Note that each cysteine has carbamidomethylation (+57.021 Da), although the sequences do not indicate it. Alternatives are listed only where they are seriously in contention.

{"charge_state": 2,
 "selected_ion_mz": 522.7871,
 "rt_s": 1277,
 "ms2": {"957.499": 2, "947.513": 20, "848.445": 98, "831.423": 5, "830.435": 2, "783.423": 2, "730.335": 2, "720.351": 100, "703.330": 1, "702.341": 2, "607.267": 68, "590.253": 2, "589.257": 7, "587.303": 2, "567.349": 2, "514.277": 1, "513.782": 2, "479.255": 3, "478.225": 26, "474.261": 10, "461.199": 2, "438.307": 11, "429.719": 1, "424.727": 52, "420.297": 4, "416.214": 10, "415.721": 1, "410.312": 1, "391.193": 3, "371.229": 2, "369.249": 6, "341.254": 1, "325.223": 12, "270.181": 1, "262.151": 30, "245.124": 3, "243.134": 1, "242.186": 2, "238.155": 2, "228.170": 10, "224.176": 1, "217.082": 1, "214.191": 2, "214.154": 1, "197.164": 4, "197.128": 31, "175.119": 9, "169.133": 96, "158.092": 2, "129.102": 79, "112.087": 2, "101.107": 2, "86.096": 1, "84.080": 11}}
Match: PVKIESESR, 99%
Formula: C44H77N13O16; Calculated mass: 1043.5611 Da; Precursor error: -1.4 ppm; Share of listed intensity explained: 86%; Peptide ends: one end was not made by the enzyme; Order taken from the database: none
Assigned peaks: 84.080 is imm(K-NH3) | 86.096 is imm(L/I) | 101.107 is imm(K) | 112.087 is imm(R-NH3) | 158.092 is y1-NH3 | 169.133 is a2 | 175.119 is y1 | 197.128 is b2 | 214.191 is KI-CO internal | 217.082 is ES internal | 228.170 is VK internal | 242.186 is KI internal | 243.134 is IE internal | 245.124 is y2-NH3 | 262.151 is y2 | 325.223 is b3 | 341.254 is VKI internal | 371.229 is KIE internal | 391.193 is y3 | 410.312 is a4 | 415.721 is y7-H2O++ | 416.214 is y7-NH3++ | 420.297 is b4-H2O | 424.727 is y7++ | 438.307 is b4 | 461.199 is y4-NH3 | 474.261 is y8++ | 478.225 is y4 | 513.782 is prec-H2O++ | 514.277 is prec-NH3++ | 567.349 is b5 | 589.257 is y5-H2O | 607.267 is y5 | 702.341 is y6-H2O | 703.330 is y6-NH3 | 720.351 is y6 | 783.423 is b7 | 830.435 is y7-H2O | 831.423 is y7-NH3 | 848.445 is y7 | 947.513 is y8

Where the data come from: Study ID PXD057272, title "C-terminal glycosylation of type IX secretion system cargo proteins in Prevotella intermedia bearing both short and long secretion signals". The material is from Prevotella intermedia ATCC 25611 = DSM 20706. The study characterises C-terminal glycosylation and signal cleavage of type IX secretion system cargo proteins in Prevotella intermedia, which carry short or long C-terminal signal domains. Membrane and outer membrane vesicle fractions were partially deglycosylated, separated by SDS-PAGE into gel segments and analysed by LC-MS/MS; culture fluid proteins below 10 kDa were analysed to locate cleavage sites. The sample: strain: ATCC 25611; medium: brain-heart infusion and tryptic soy broth with hemin, vitamin K and cysteine; time: 24 h growth. Digestion protease: trypsin. Mass spectrometer used: Orbitrap Fusion Lumos.